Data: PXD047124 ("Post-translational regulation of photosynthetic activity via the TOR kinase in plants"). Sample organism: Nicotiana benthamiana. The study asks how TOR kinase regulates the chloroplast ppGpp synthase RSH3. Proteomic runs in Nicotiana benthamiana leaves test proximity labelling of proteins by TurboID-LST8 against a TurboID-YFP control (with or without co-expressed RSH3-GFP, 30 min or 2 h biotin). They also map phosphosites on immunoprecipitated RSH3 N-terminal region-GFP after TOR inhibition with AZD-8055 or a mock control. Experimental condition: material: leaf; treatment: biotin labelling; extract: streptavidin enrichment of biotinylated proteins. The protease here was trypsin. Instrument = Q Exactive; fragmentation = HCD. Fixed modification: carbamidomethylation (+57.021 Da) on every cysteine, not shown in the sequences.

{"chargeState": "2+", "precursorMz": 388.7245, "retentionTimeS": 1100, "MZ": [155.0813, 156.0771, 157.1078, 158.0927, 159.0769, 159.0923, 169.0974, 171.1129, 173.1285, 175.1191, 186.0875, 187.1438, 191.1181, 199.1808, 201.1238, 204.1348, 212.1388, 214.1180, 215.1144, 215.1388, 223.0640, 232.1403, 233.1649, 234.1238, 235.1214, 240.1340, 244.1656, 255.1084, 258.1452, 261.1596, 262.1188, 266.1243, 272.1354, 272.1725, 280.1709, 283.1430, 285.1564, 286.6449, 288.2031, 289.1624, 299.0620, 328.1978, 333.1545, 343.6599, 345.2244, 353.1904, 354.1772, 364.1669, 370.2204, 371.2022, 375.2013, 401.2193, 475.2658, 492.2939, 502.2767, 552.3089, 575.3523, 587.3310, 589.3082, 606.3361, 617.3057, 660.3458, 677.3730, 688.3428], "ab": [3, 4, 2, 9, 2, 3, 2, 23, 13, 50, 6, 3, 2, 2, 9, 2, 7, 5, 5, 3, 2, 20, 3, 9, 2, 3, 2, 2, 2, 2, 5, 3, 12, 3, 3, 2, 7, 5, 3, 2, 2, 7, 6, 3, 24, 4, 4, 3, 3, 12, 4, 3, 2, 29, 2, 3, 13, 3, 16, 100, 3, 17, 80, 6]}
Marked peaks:
175.1191  y1
232.1403  y2
345.2244  y3
492.2939  y4
606.3361  y5
677.3730  y6
171.1129  b2
285.1564  b3
157.1078  y1-H2O
158.0927  y1-NH3
215.1144  y2-NH3
328.1978  y3-NH3
475.2658  y4-NH3
589.3082  y5-NH3
660.3458  y6-NH3
186.0875  int. AN
233.1649  int. FL-CO
234.1238  int. NF-CO
261.1596  int. FL
262.1188  int. NF
333.1545  int. ANF
375.2013  int. NFL
Suggested sequence: VANFLGR
Confidence in the match: 99%
Molecular formula: C35H57N11O9
Error: +0.5 ppm
Matched intensity: 72%
Backbone bonds with an ion: 6 of 6
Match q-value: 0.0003
Neutral mass: 775.434 Da
Stretches of unproven order: none